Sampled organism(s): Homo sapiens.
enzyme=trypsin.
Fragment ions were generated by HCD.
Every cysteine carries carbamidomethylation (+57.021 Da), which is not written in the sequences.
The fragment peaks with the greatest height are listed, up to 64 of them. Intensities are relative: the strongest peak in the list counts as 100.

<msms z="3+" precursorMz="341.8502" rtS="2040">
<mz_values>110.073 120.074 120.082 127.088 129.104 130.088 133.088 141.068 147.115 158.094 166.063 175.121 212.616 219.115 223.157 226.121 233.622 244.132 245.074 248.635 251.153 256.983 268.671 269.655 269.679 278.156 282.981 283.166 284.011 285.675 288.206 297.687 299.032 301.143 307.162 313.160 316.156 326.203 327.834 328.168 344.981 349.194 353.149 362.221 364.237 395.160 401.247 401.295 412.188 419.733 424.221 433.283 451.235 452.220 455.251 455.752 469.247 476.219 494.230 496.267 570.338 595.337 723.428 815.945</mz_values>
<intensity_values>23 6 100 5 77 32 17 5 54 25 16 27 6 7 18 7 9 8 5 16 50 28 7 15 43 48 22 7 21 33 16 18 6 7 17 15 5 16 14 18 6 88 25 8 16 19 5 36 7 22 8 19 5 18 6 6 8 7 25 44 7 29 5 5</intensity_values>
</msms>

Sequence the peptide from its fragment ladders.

The precursor at m/z 341.8502, charge 3+, has a neutral mass of 1022.529 Da.

y series, read from the C-terminus, starting from water plus a proton (19.018):
y1 147.115: +128.097 = K
y2 278.156: +131.041 = M
y3 349.194: +71.038 = A
y4 496.267: +147.073 = F
y5 595.337: +99.070 = V
y6 723.428: +128.091 = K
Gap between the last y ion and the whole peptide (MH+): 300.11 = possibly H + Y, or N + W (order not shown)

Result: [300.11 Da]KVFAMK, incomplete where a mass is shown.

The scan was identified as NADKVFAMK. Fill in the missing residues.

Gap 300.11 -> NAD (300.107)
Its calculated mass is 1022.522 Da, and the precursor gives 1022.529.

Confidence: secure
Peak identities: {"y1": 147.115, "y2": 278.156, "y3": 349.194, "y4": 496.267, "y4^2+": 248.635, "y5": 595.337, "y6": 723.428, "y6^2+": 362.221, "y7^2+": 419.733, "y8^2+": 455.251, "y1-18": 129.104, "y1-17": 130.088, "b4-17": 412.188, "a2": 158.094, "immonium F": 120.082, "y8^2+ 13C": 455.752}